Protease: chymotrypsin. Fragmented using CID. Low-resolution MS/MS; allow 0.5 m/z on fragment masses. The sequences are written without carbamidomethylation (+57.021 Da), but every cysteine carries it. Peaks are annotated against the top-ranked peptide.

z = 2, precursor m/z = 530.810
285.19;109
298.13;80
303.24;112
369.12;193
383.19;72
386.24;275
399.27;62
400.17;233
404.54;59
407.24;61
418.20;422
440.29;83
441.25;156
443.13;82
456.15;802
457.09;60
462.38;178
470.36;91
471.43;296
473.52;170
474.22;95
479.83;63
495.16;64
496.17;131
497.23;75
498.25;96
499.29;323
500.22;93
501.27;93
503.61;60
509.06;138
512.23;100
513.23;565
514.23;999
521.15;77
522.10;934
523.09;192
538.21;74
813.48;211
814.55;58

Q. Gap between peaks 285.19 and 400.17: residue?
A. Gap: 114.98 | Match: aspartate (D) | Residue mass: 115.03

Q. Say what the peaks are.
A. 462.38 = y4, 285.19 = b2, 400.17 = b3, 813.48 = b7, 383.19 = b3-NH3, 471.43 = b4 or b8++, 522.10 = parent-H2O++, 814.55 = b7 13C

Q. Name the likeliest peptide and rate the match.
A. KRDAQTIKT [0.98]

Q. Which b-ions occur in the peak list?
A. b2, b3 and b7.

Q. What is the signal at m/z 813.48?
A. The ion at m/z 813.48 is b7, corresponding to the first 7 residues (KRDAQTI), charge 1+.